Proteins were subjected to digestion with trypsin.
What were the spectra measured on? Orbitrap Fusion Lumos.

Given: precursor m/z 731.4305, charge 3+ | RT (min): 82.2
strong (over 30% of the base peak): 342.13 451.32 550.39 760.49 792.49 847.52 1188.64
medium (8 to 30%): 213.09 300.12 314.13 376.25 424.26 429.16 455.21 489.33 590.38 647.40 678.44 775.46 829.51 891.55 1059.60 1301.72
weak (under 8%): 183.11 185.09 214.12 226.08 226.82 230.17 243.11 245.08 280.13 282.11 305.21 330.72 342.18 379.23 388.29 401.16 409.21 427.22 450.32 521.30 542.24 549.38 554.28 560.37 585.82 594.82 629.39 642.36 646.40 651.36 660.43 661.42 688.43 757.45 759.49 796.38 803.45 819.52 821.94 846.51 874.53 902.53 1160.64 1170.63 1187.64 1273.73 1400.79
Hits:
- [TMTpro]-ALTGLSPDEIVNQVK[TMTpro] (secure, 99%)
PTMs: a TMTpro tag on the N-terminus and a TMTpro tag on K15
Elemental formula: C85[13C]14H168N20[15N]4O30
Monoisotopic mass: 2191.2709 Da
Precursor mass error: -0.6 ppm
Matched intensity: 84%
Bond coverage: 13 of 14
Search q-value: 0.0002
Precursor neutral mass: 2191.270 Da
Fragment matches: y1 451.32 | y2 550.39 | y3 678.44 | y4 792.49 | y5 891.55 | b1 376.25 | b2 489.33 | b3 590.38 | b4 647.40 | b5 760.49 | b6 847.52 | b8 1059.60 | b9 1188.64 | b10 1301.72 | b11 1400.79 | y3-18 660.43 | y3-17 661.42 | y4-17 775.46 | y5-17 874.53 | b4-18 629.39 | b6-18 829.51 | b9-18 1170.63 | a6 819.52 | a9 1160.64 | a10 1273.73 | SP internal 185.09 | PD internal 213.09 | VN internal 214.12 | NQ internal 243.11 | DE internal 245.08 | SPD-18 internal 282.11 | SPD internal 300.12 | PDE internal 342.13 | VNQ internal 342.18 | SPDE internal 429.16 | PDEI internal 455.21 | PDEIV internal 554.28 | cleaved tag 305.21